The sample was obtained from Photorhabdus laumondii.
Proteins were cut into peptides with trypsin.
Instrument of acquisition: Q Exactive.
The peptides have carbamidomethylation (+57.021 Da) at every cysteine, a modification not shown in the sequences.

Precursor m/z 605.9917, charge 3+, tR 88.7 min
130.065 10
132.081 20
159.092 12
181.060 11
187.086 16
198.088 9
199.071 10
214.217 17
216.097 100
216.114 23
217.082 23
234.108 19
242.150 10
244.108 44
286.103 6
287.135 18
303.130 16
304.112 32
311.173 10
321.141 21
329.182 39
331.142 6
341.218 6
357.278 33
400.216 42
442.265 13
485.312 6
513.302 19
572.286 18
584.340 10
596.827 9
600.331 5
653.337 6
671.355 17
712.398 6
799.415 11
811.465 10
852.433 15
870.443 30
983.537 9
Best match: GWSQLVQAIASQLISQS - 99%
Modifications: none
Molecular formula: C80H130N22O26
Theoretical neutral mass: 1814.9527 Da
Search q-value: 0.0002
Species: Photorhabdus laumondii
Observed mass: 1814.953 Da
Annotated peaks:
130.065 10 unknown
132.081 20 unknown
159.092 12 imm. W
181.060 11 unknown
187.086 16 unknown
198.088 9 unknown
199.071 10 unknown
214.217 17 unknown
216.097 100 y2-H2O
216.114 23 a2
217.082 23 y2-NH3
234.108 19 y2
242.150 10 internal-QL
244.108 44 b2
286.103 6 unknown
287.135 18 internal-ASQ
303.130 16 y3-H2O
304.112 32 y3-NH3
311.173 10 internal-SQL-H2O
321.141 21 y3
329.182 39 internal-SQL
331.142 6 b3
341.218 6 internal-QLV
357.278 33 unknown
400.216 42 internal-IASQ
442.265 13 internal-SQLI
485.312 6 unknown
513.302 19 unknown
572.286 18 b5
584.340 10 unknown
596.827 9 unknown
600.331 5 unknown
653.337 6 b6-H2O
671.355 17 b6
712.398 6 unknown
799.415 11 b7
811.465 10 unknown
852.433 15 b8-H2O
870.443 30 b8
983.537 9 b9